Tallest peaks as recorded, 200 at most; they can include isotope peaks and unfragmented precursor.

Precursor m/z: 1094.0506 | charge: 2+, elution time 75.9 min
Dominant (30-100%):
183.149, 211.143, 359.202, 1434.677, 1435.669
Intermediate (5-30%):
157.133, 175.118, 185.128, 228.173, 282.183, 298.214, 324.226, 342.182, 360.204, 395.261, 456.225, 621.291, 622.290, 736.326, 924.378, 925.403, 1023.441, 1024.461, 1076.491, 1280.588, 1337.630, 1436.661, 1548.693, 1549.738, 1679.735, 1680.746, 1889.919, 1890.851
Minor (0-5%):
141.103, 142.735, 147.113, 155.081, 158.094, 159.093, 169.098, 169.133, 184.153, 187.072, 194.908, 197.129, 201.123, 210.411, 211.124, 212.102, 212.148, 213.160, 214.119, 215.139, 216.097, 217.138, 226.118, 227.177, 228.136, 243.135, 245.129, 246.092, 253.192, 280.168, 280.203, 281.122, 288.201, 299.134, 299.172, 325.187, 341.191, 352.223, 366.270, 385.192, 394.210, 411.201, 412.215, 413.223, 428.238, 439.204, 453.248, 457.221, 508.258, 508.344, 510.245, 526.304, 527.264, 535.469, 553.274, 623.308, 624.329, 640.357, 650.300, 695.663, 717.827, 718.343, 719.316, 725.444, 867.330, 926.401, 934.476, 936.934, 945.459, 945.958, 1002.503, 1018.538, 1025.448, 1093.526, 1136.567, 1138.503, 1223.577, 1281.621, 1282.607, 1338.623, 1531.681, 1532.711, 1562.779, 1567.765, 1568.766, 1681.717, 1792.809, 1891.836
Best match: ALLPIMNPGGSIVGMDFDPSR - 99%
Calculated monoisotopic mass: 2186.0864 Da
Matched intensity: 75%
Cleavages seen: 15 of 20
Protein match: Enoyl-[acyl-carrier-protein] reductase [NADH] (inhA, P9WGR1)
Protein positions: 133-153
Measured neutral mass: 2186.087 Da
Ion assignments: 155.081 internal PG | 157.133 a2 | 158.094 y1-NH3 | 175.118 y1 | 183.149 internal LP-CO | 184.153 internal LP-CO isotope | 185.128 b2 | 201.123 internal SI | 211.143 internal LP | 212.102 internal NP | 212.148 internal LP isotope | 213.160 internal IV | 245.129 y2-NH3 | 280.203 b3-H2O | 298.214 b3 | 299.134 internal PGGS | 324.226 internal LLP | 341.191 y3-H2O | 342.182 y3-NH3 | 359.202 y3 | 360.204 y3 isotope | 395.261 b4 | 412.215 internal PGGSI | 456.225 y4-H2O | 508.344 b5 | 553.274 internal PIMNP | 621.291 y5 | 622.290 y5 isotope | 717.827 y14 2+ | 736.326 y6 | 924.378 y8 | 936.934 y18-NH3 2+ | 945.459 y18 2+ | 945.958 y18 2+ isotope | 1023.441 y9 | 1223.577 y11 | 1280.588 y12 | 1337.630 y13 | 1338.623 y13 isotope | 1434.677 y14 | 1435.669 y14 isotope | 1436.661 y14 2nd isotope | 1531.681 y15-NH3 | 1548.693 y15 | 1549.738 b16-NH3 | 1679.735 y16 | 1680.746 y16 isotope | 1792.809 y17 | 1889.919 y18

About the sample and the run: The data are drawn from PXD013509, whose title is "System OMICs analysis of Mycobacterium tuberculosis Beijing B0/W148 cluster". Biological source: Mycobacterium tuberculosis. Proteogenomic and multi-omics characterisation of Mycobacterium tuberculosis strain RUS_B0, a representative of the Beijing B0/W148 cluster, compared with reference strain H37Rv. Label-free proteomics of cultured cells was combined with genome and RNA-seq data to find expression differences, correct gene start sites and identify new genes; the H37Rv proteome came from a separate dataset. Sample conditions: material: cells; medium: Middlebrook 7H9 with OADC; extract: whole-cell lysate, in-gel trypsin digest. The enzyme used for digestion was trypsin. The peptides were measured on Q Exactive.